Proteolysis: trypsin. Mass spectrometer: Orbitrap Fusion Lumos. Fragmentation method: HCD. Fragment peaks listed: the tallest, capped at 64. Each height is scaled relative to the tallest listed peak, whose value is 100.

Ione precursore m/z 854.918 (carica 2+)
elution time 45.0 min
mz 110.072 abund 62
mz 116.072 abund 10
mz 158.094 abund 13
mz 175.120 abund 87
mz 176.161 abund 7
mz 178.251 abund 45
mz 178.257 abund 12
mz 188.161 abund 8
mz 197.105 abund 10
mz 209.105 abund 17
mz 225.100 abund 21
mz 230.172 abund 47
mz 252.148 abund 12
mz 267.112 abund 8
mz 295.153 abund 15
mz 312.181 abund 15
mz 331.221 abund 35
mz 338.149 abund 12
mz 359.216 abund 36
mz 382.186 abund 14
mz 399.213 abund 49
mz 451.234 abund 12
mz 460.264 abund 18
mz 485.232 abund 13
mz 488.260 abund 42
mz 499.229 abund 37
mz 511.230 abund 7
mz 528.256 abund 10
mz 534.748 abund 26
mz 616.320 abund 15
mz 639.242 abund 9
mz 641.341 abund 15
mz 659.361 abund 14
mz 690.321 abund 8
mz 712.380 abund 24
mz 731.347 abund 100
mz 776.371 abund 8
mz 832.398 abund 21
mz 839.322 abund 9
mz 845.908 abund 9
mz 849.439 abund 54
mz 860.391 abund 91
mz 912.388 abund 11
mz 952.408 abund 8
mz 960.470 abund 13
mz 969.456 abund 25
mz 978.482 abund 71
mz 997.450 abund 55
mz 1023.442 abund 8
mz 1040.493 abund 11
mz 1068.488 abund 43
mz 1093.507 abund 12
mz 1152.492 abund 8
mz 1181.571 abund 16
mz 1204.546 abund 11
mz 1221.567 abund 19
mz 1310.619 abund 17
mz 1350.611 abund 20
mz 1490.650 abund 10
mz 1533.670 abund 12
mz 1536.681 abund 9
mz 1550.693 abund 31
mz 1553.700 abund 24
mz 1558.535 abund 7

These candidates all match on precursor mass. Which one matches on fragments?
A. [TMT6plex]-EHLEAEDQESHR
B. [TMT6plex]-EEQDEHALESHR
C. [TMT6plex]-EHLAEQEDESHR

B - [TMT6plex]-EEQDEHALESHR.

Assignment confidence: firm
Peak assignments: y1 175.12, y2 312.18, y3 399.21, y4 528.26, y5 641.34, y6 712.38, y7 849.44, y8 978.48, y9 1093.51, y10 1221.57, y11 1350.61, b1 359.22, b2 488.26, b3 616.32, b4 731.35, b5 860.39, b6 997.45, b6(2+) 499.23, b7 1068.49, b7(2+) 534.75, b8 1181.57, b9 1310.62, y1-NH3 158.09, y2-NH3 295.15, y3-NH3 382.19, y4-NH3 511.23, y8-H2O 960.47, y10-NH3 1204.55, b10-H2O(2+) 690.32, a1 331.22, a2 460.26, a5 832.40, a6 969.46, a7 1040.49, p-H2O(2+) 845.91, int SH-CO 197.11, int HA 209.11, int SH 225.10, int EH 267.11, int EHA 338.15, int EHAL 451.23, immonium H 110.07, intact tag 230.17